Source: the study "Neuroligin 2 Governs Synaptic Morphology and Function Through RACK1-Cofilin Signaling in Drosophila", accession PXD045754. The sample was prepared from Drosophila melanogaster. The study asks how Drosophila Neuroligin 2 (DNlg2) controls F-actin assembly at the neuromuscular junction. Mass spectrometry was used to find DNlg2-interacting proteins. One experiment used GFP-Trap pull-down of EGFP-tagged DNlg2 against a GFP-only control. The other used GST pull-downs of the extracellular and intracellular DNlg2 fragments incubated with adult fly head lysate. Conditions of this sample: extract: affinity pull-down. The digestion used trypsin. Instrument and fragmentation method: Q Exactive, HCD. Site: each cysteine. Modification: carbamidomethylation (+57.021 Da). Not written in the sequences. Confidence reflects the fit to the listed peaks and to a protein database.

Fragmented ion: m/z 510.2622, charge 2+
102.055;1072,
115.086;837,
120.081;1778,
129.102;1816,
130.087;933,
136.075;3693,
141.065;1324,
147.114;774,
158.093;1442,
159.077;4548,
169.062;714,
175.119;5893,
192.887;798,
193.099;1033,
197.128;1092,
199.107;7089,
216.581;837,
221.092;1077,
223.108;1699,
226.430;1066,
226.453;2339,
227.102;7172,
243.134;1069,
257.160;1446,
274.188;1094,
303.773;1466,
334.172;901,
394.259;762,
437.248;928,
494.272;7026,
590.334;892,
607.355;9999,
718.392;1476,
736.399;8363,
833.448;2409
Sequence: DAPELGYVR, very high, 99%
Chemical formula: C45H70N12O15 | Matched intensity: 79% | Backbone bonds with an ion: 7 of 8 | From protein: Nuclear protein localization protein 4 homolog (Npl4, Q9VBP9) | Location: 439-447 | Measured neutral mass: 1018.510 Da
Ion assignments:
102.055  immonium E
136.075  immonium Y
158.093  y1-NH3
159.077  a2
169.062  b2-H2O
175.119  y1
193.099  internal GY-CO
199.107  internal PE-CO
221.092  internal GY
227.102  internal PE
243.134  internal EL
257.160  y2-NH3
274.188  y2
437.248  y3
494.272  y4
590.334  y5-NH3
607.355  y5
718.392  y6-H2O
736.399  y6
833.448  y7